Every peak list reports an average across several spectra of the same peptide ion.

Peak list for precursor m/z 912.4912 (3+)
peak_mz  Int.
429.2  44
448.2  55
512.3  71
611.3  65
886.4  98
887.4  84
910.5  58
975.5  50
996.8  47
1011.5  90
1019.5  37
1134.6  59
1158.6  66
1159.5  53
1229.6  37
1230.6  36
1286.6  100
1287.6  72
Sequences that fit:
1. VM[Oxidation]SIKPFGVFVDIGAFTEGLVHISR	90%
Mods: oxidation on M2; Chemical formula: C127H199N31O34S; Theoretical neutral mass: 2734.4516 Da; Explained intensity: 66%
Ion assignments:
y12: 1286.6
y9: 1011.5
y12 isotope: 1287.6
y4: 512.3
y10: 1158.6
y5: 611.3
y8: 910.5
y10 isotope: 1159.5
b9: 975.5
b4-H2O: 429.2
y11: 1229.6
y11 isotope: 1230.6

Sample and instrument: The origin of the sample is Zea mays. Note that fragmentation was by HCD. MS2 resolution: low (0.5 m/z tolerance).